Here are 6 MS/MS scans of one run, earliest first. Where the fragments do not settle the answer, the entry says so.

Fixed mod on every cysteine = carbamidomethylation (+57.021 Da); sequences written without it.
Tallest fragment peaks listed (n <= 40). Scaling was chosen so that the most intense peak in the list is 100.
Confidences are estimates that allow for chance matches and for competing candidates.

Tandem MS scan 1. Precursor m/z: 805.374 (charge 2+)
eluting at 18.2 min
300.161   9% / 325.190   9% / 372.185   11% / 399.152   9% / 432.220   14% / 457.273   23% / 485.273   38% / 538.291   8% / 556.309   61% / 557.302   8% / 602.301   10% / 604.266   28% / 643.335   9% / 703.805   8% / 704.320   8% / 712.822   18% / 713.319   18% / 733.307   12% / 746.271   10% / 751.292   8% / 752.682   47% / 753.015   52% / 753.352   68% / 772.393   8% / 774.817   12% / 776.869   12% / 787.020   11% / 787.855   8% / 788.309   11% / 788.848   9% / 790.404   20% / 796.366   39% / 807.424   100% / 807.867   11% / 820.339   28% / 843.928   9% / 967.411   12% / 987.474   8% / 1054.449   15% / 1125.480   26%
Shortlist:
1. GKEGIASFSEGDEQR: high
Calculated mass: 1608.7380 Da
Precursor neutral mass: 1608.733 Da
Fragment assignments: 556.309 (b6) | 796.366 (p-18^2+) | 485.273 (b5) | 820.339 (y7) | 604.266 (y5) | 1125.480 (y10) | 790.404 (b8) | 713.319 (y13^2+ 13C) | 712.822 (y13^2+) | 1054.449 (y9) | 432.220 (y3) | 967.411 (y8) | 776.869 (y14^2+) | 733.307 (y6) | 372.185 (b4) | 643.335 (b7) | 538.291 (b6-18) | 772.393 (b8-18) | 703.805 (y13-18^2+)

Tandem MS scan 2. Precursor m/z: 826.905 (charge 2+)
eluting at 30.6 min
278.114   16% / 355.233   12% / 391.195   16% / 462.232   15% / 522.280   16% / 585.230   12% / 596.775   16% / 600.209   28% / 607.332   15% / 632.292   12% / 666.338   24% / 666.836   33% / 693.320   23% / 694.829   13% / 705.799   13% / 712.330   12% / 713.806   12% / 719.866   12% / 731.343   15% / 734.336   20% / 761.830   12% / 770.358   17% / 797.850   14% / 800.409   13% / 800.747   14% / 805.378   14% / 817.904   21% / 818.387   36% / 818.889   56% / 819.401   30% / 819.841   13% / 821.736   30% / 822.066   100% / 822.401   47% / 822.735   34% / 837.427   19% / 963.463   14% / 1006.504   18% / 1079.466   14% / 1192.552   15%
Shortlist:
1. ILQDENFDGVVTM(+15.99)R: fairly high
Calculated mass: 1651.7876 Da
Precursor neutral mass: 1651.795 Da
Fragment assignments: 818.889 (p-17^2+ 13C) | 818.387 (p-17^2+) | 817.904 (p-18^2+) | 770.358 (y13^2+) | 522.280 (y4) | 355.233 (b3) | 713.806 (y12^2+)

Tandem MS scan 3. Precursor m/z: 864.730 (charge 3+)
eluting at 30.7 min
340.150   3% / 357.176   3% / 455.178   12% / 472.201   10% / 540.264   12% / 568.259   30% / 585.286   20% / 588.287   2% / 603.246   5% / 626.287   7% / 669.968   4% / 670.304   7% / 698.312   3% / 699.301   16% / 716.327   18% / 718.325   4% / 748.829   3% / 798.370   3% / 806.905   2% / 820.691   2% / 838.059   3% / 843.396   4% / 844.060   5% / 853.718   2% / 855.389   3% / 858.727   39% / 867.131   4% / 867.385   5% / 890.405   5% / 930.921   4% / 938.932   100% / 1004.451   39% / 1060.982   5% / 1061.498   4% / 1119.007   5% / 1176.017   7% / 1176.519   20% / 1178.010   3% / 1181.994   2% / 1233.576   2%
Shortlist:
1. QLDDIMPANVNTEM(+15.99)SNHYNITR: fairly high
Calculated mass: 2591.1744 Da
Precursor neutral mass: 2591.168 Da
Fragment assignments: 938.932 (y16^2+) | 858.727 (p-18^3+) | 1004.451 (y17^2+) | 568.259 (b5-17) | 585.286 (b5) | 716.327 (b6) | 699.301 (b6-17) | 455.178 (b4-17) | 472.201 (b4) | 1176.017 (y20^2+) | 867.385 (b8-17) | 890.405 (y15^2+) | 843.396 (p-64^3+) | 357.176 (b3) | 698.312 (b6-18) | 340.150 (b3-17)

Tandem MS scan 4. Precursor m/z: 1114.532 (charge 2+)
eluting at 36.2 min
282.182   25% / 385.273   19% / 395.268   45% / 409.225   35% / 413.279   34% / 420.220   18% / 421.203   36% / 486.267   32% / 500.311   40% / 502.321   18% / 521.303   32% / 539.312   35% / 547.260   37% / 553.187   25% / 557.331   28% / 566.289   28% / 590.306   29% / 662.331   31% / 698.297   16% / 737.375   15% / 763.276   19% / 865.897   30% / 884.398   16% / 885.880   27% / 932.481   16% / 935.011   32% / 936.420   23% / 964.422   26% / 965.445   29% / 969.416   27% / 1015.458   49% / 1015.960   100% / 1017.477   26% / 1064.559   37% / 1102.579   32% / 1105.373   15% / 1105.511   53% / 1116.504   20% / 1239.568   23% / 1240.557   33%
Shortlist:
1. VVTISGPDGYIYDEEGISGEK: low
2. VVTLSGPDGYIYDEEGISGEK: low
I/L variants: identical fragment masses.
Precursor neutral mass: 2227.049 Da
Fragment assignments (top candidate): 1015.960 (y19^2+ 13C) | 1105.511 (p-18^2+) | 1015.458 (y19^2+) | 395.268 (b4-18) | 500.311 (b5) | 539.312 (b6-18) | 413.279 (b4) | 1102.579 (b11) | 590.306 (y6) | 557.331 (b6) | 282.182 (b3-18) | 1239.568 (y11)

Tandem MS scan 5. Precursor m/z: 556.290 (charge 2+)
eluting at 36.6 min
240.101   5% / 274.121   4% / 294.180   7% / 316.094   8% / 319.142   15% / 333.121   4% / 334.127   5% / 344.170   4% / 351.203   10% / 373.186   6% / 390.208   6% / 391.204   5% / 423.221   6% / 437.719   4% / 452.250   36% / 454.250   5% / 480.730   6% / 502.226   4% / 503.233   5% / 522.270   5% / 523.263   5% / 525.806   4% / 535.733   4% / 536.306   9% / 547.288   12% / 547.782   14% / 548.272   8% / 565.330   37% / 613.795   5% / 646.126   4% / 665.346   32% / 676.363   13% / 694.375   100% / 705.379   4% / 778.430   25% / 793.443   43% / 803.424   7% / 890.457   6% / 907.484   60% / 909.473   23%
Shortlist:
1. GFNVEITGFK: high
Calculated mass: 1110.5710 Da
Precursor neutral mass: 1110.565 Da
Fragment assignments: 694.375 (y6) | 907.484 (y8) | 793.443 (y7) | 565.330 (y5) | 452.250 (y4) | 319.142 (b3) | 547.782 (p-17^2+) | 676.363 (y6-18) | 547.288 (p-18^2+) | 351.203 (y3) | 294.180 (y2) | 890.457 (y8-17) | 454.250 (y8^2+)

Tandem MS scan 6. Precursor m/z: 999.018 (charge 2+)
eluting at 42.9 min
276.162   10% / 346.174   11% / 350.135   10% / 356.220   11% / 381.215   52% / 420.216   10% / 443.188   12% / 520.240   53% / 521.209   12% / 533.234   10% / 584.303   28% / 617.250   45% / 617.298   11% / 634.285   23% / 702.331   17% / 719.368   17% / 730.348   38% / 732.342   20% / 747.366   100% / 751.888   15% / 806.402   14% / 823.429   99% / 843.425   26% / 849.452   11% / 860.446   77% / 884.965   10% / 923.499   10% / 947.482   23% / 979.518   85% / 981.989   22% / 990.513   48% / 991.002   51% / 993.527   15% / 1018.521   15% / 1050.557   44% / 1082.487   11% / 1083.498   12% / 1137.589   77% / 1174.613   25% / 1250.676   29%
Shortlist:
1. YNIENLLSAGVTNQVFSK: fairly high
Calculated mass: 1996.0266 Da
Precursor neutral mass: 1996.021 Da
Fragment assignments: 747.366 (b6) | 823.429 (y7) | 979.518 (y9) | 860.446 (b7) | 1137.589 (y11) | 520.240 (b4) | 381.215 (y3) | 990.513 (p-17^2+) | 617.250 (b5-17) | 1050.557 (y10) | 730.348 (b6-17) | 1250.676 (y12) | 843.425 (b7-17) | 1174.613 (b11) | 947.482 (b8) | 634.285 (b5) | 719.368 (a6) | 1018.521 (b9) | 806.402 (y7-17)

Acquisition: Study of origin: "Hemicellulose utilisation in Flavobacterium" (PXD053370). Sample source (organism): Flavobacterium sp. F52. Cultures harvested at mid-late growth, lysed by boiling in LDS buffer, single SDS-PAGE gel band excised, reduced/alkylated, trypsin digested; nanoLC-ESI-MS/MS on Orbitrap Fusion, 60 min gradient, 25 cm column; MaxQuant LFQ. Sample conditions: material: whole cells; medium: minimal A medium with glucose. Digestion: trypsin. Note that the instrument was Orbitrap Fusion.